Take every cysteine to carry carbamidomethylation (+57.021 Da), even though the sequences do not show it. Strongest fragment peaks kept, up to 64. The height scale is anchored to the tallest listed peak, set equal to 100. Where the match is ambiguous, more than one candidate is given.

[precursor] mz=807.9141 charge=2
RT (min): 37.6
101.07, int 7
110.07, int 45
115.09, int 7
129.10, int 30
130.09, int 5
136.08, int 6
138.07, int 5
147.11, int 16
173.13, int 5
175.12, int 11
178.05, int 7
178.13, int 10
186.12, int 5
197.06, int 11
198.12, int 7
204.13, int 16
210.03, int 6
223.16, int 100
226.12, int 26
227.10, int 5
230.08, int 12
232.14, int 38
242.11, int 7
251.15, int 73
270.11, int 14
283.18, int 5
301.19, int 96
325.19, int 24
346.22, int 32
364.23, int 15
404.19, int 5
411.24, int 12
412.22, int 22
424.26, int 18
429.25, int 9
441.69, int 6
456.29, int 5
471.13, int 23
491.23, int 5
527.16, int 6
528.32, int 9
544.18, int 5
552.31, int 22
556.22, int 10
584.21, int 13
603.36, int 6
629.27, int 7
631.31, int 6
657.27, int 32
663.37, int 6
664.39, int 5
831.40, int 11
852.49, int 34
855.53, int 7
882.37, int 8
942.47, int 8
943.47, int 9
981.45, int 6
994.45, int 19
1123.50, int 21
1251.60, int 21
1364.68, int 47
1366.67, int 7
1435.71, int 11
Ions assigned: 175.12 = y1+ +R | 232.14 = y2+ +G | 404.19 = y4+ +GD | 631.31 = y6+ +NI | 831.40 = y8+ +AE | 994.45 = y9+ +Y | 1123.50 = y10+ +E | 1251.60 = y11+ +K | 1364.68 = y12+ +I | 251.15 = b2+ +HI | 364.23 = b3+ +I | 346.22 = b3-H2O+ | 603.36 = b5-H2O+ | 1366.67 = b12-NH3+ | 223.16 = a2+ | 230.08 = internal GDG | 110.07 = H immonium | 136.08 = Y immonium
Proposed sequence: HIIKEYAENIGDGR (99%)
Molecular formula: C70H111N21O23; Calculated mass: 1613.8162 Da; Precursor error: -1.6 ppm; From protein: Beta-catenin-like protein 1 (CTNNBL1, Q8WYA6); Protein's organism: Homo sapiens; Observed mass: 1613.814 Da; Residues whose order the peaks leave open: H1-I2, A7-E8, N9-I10, G11-D12

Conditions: The sample comes from Homo sapiens. Experimental condition: material: colon tissue; method: LC-MS/MS, Q Exactive HF. Digestion protease: trypsin. The method of fragmentation was HCD.